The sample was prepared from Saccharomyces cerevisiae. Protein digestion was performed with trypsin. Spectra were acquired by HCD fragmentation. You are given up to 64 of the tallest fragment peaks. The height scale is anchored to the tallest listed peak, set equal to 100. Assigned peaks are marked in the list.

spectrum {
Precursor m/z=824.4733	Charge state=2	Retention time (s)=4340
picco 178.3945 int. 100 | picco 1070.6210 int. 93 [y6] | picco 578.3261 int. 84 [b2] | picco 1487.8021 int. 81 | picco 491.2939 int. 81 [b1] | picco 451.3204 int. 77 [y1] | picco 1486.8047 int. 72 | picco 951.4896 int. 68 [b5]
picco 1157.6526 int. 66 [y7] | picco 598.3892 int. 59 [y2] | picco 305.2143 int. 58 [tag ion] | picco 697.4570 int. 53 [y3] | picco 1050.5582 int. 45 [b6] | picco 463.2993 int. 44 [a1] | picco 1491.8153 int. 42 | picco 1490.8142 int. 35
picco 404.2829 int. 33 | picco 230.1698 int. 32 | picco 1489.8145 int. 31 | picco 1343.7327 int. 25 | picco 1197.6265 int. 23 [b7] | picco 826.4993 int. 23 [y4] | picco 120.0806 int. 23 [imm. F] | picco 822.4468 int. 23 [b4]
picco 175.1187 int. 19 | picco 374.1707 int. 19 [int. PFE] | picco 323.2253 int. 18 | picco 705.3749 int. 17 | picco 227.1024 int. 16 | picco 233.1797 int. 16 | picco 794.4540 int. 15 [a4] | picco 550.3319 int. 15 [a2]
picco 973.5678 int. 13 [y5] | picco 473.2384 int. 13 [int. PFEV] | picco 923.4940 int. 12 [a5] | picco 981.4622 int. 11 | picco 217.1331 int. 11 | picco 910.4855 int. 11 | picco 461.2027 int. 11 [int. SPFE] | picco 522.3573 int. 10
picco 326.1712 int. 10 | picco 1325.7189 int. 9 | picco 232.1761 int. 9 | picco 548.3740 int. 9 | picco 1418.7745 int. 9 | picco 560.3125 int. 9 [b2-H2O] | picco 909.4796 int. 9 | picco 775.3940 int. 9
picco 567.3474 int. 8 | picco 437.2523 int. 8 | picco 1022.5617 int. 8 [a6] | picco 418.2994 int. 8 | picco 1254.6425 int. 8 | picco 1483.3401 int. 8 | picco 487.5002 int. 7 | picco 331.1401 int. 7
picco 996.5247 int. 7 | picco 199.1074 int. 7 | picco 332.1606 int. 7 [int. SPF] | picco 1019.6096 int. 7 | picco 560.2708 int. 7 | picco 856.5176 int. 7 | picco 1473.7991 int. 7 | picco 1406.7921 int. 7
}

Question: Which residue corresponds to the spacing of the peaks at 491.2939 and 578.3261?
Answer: The gap is 87.0322, which matches serine (S), residue mass 87.0320.

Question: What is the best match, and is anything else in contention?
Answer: (tmtpro)-WSPFEVFK(tmtpro)
ID confidence: 0.99
Next best: -

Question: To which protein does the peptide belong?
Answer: Glycerol 2-dehydrogenase (NADP(+)) (GCY1, P14065), residues 305 to 312.

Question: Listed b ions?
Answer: b1, b2, b4, b5, b6 and b7.

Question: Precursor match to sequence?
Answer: The calculated m/z is 824.4732, so the error is +0.2 ppm.